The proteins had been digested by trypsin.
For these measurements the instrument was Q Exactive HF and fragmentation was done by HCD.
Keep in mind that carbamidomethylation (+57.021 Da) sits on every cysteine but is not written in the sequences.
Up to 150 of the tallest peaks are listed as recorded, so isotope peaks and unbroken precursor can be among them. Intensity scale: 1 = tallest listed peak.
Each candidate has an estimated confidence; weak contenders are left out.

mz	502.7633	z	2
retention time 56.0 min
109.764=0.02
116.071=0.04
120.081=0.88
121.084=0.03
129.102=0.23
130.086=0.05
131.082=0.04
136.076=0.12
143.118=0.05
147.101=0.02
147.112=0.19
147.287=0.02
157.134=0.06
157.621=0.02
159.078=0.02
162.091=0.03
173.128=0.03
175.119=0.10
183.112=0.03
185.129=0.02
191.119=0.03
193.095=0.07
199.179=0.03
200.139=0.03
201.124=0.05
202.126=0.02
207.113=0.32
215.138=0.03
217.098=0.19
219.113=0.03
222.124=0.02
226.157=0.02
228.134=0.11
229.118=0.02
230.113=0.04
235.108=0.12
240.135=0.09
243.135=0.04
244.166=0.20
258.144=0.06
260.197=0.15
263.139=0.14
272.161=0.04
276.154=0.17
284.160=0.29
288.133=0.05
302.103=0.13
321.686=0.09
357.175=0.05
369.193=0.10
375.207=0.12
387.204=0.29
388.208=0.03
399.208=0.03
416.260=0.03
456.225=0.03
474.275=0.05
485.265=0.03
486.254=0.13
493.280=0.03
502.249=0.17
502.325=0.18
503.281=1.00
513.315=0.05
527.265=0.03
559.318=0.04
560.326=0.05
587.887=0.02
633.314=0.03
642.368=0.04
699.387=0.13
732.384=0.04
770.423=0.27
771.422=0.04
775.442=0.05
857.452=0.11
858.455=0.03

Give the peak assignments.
{"147.112": "y1 +K", "244.166": "y2 +P", "375.207": "y3 +M", "474.275": "y4 +V", "642.368": "y6 +PA", "321.686": "y6++", "699.387": "y7 +G", "770.423": "y8 +A", "857.452": "y9 +S", "235.108": "b2 +FS", "129.102": "y1-H2O", "130.086": "y1-NH3", "226.157": "y2-H2O", "217.098": "b2-H2O", "288.133": "b3-H2O", "207.113": "a2", "131.082": "int. SA-CO", "159.078": "int. SA", "399.208": "int. PAVM", "120.081": "imm F", "121.084": "imm F 13C", "771.422": "y8 13C", "858.455": "y9 13C"}

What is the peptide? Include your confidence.
FSAGPAVMPK - 0.99

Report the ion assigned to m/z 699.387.
You are looking at y7 at m/z 699.387, which corresponds to the last 7 residues (GPAVMPK), charge 1+.

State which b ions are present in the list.
b2.

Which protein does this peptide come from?
Phosphoserine aminotransferase (serC, A0A3Q8CZB0, Liquorilactobacillus hordei), residues 7 to 16.

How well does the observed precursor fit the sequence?
From the calculated m/z, 502.7653, an error of -4.0 ppm follows.